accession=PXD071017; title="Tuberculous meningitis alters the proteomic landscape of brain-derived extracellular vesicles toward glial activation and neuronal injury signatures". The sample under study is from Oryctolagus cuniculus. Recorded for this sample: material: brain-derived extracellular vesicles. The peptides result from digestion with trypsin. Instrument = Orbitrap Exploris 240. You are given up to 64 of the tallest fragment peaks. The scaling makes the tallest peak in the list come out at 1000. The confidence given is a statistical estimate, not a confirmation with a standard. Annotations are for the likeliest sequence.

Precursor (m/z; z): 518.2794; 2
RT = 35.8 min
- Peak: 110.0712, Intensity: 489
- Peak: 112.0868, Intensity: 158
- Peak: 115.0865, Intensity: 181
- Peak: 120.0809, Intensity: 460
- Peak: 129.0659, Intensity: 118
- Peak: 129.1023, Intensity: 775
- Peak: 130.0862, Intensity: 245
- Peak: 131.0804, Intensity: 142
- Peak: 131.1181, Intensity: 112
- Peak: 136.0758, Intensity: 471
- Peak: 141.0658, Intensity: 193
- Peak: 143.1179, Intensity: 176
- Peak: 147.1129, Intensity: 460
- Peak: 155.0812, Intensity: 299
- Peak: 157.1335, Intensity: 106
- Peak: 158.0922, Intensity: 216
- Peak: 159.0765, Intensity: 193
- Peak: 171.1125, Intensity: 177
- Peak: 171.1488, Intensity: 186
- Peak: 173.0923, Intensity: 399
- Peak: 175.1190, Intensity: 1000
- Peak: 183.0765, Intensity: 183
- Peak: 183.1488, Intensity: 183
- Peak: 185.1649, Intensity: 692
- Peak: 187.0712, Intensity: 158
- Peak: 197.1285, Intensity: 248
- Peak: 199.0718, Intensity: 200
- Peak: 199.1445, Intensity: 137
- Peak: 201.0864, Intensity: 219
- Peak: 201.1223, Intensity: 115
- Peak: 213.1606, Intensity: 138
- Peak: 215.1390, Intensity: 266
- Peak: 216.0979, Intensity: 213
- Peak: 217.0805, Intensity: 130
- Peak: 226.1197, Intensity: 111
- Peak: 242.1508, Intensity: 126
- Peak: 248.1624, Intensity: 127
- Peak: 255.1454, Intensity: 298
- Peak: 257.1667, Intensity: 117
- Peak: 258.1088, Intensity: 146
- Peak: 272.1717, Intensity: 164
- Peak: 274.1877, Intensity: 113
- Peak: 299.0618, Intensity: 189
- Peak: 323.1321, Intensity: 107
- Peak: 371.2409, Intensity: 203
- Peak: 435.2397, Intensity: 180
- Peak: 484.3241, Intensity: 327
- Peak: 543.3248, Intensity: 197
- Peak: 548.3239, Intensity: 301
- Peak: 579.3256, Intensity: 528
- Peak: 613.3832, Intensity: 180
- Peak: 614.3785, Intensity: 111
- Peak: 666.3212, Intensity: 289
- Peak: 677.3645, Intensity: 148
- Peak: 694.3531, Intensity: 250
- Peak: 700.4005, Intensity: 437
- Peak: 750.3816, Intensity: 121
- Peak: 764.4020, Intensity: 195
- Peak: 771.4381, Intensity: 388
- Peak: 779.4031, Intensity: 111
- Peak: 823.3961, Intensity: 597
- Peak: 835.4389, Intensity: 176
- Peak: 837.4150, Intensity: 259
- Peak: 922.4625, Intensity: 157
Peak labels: R-NH3 immonium at 112.0868 | Y immonium at 136.0758 | y1-NH3 at 158.0922 | y1 at 175.1190 | a2 at 185.1649 | b2 at 213.1606 | y4 at 579.3256 | y5 at 694.3531 | y6 at 823.3961 | y7 at 922.4625
Best candidate: IVEN(+0.98)YQIR, secure
Elemental formula: C46H74N12O15; Monoisotopic mass: 1034.5397 Da; Mass error: +4.4 ppm; Protein match: Contactin-1 (CNTN1, G1SX46); Protein positions: 836-843; Taxon: Oryctolagus cuniculus; Observed mass: 1034.544 Da